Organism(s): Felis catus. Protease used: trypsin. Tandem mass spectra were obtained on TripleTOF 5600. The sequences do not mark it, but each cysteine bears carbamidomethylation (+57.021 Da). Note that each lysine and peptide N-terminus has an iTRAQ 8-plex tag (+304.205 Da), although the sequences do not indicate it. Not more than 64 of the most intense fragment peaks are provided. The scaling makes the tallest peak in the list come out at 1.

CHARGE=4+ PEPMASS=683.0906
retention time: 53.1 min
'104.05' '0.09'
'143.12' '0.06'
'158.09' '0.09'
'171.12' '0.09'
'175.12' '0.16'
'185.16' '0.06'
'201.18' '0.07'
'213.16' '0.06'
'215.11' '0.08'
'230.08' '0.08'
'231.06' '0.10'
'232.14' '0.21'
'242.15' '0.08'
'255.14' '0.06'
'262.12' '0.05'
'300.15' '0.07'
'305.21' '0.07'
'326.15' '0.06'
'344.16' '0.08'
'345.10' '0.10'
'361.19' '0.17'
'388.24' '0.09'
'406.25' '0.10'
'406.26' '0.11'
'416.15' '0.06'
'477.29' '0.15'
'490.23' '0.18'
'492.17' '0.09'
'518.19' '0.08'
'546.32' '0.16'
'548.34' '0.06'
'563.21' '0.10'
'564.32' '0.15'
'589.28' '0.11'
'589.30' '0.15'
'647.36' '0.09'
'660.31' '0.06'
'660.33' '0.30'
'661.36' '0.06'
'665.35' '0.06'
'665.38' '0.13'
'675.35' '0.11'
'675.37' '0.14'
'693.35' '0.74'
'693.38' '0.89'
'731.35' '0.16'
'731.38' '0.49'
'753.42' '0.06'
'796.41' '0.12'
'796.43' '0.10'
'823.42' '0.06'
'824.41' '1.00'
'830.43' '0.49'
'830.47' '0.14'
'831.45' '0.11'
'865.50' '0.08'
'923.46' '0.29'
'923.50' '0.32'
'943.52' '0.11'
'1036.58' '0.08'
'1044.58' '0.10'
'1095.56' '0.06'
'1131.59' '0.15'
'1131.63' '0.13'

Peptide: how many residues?
Residue count: 23.

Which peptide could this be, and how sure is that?
TASEMVLADDNFSTIVAAVEEGR
Probability correct: 99%

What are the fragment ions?
104.05 imm M
158.09 y1-NH3
175.12 y1
185.16 internal-VL-CO
213.16 internal-VL
215.11 y2-NH3
230.08 internal-DN
231.06 internal-DD
232.14 y2
242.15 internal-VAA
262.12 internal-NF
305.21 intact tag
344.16 y3-NH3
345.10 internal-DDN
361.19 y3
406.26 b1
477.29 b2
490.23 y4
492.17 internal-DDNF
546.32 b3-H2O
564.32 b3
589.30 y5
660.33 y6
665.38 a4
675.37 b4-H2O
693.38 b4
731.38 y7
824.41 b5
830.43 y8
923.50 b6
943.52 y9
1036.58 b7
1044.58 y10
1131.59 y11

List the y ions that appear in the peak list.
y1, y2, y3, y4, y5, y6, y7, y8, y9, y10 and y11.